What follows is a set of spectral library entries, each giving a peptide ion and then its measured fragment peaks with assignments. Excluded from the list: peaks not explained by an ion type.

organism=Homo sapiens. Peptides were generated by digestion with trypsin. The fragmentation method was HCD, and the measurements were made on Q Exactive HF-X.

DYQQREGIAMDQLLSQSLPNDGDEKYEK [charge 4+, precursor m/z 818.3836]
* 244.092 -> 17 <int(DQ)>
* 251.102 -> 35 <a2>
* 279.096 -> 9 <b2>
* 285.118 -> 15 <int(SQS-H2O)>
* 303.129 -> 10 <int(SQS)>
* 318.111 -> 8 <int(AMD)>
* 357.175 -> 12 <int(DQL)>
* 375.132 -> 10 <int(MDQ)>
* 531.249 -> 14 <b9²⁺>
* 597.767 -> 35 <y10²⁺>
* 654.298 -> 16 <b11²⁺>
* 696.353 -> 11 <y5>
* 697.827 -> 9 <y12²⁺>
* 718.312 -> 10 <b12²⁺>
* 753.342 -> 10 <y13-NH3²⁺>
* 774.854 -> 9 <b13²⁺>
* 775.352 -> 11 <b13²⁺ M+1>
* 805.366 -> 35 <y14²⁺>
* 820.358 -> 9 <b6>
* 861.908 -> 26 <y15²⁺>
* 868.397 -> 20 <y7>
* 877.377 -> 23 <b7>
* 918.448 -> 17 <y16²⁺>
* 962.463 -> 8 <a8>
* 983.446 -> 9 <y8>
* 990.461 -> 34 <b8>
* 1039.986 -> 11 <y18²⁺>
* 1061.499 -> 37 <b9>
* 1177.515 -> 9 <y10-NH3>
* 1192.543 -> 12 <b10>
* 1194.524 -> 100 <y10>
* 1307.577 -> 20 <b11>
* 1394.646 -> 13 <y12>
* 1435.611 -> 10 <b12>
How sure: 99%